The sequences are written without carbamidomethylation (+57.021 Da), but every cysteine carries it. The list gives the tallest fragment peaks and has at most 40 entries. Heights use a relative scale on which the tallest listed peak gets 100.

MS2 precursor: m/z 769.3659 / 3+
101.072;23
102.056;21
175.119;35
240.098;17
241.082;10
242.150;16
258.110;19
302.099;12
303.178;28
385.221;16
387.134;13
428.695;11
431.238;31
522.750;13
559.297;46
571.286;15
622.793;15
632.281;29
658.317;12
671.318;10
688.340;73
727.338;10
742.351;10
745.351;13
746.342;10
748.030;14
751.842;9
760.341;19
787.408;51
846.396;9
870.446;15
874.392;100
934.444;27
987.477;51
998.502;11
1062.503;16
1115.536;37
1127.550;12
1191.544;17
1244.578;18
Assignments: 175.119: y1 | 303.178: y2 | 431.238: y3 | 559.297: y4 | 688.340: y5 | 787.408: y6 | 934.444: y7 | 1062.503: y8 | 1191.544: y9 | 385.221: b3 | 571.286: b5 | 658.317: b6 | 745.351: b7 | 874.392: b8 | 987.477: b9 | 1115.536: b10 | 1244.578: b11 | 622.793: b11²⁺ | 760.341: b13²⁺ | 671.318: y5-NH3 | 870.446: y7-CH4SO | 998.502: y8-CH4SO | 522.750: y8-H2O²⁺ | 1127.550: y9-CH4SO | 727.338: b7-H2O | 428.695: b8-H2O²⁺ | 846.396: a8 | 748.030: parent-CH4SO³⁺ | 240.098: int. QE-H2O | 242.150: int. LQ | 258.110: int. QE | 302.099: int. DGE | 101.072: Imm-Q | 102.056: Imm-E
Assignment: RLDGESSELQEQM(+15.99)VEQQQR (confidence 99%)
Molecular formula: C91H152N30O38S
Theoretical neutral mass: 2305.0605 Da
Mass error: +6.7 ppm
Intensity explained: 91%
Species: Homo sapiens
Measured neutral mass: 2305.076 Da

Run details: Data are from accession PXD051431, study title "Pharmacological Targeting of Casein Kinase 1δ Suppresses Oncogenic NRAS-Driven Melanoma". Origin (species): Homo sapiens. The study asks how oncogenic NRAS Q61 mutants are stabilised in melanoma and identifies CK1δ and the deubiquitinase USP46 as regulators. Tandem affinity purification coupled to mass spectrometry was used to find interactors of FLAG-S-tagged NRAS Q61R and USP46, compared with an empty vector control, in melanoma cells. FLAG-S tandem affinity purification (anti-FLAG gel, 3xFLAG elution, S-protein agarose), on-bead reduction, alkylation, trypsin digestion, C18 desalting; EASY-nLC 1200 with Orbitrap mass spectrometer, MaxQuant search against human UniProt. Experimental condition: strain: SK-MEL-103; material: cells; treatment: bait: FLAG-S-NRAS Q61R; extract: tandem affinity purification (anti-FLAG then S-protein). Enzymatic digestion was performed using trypsin. MS/MS on Q Exactive, fragmentation by HCD.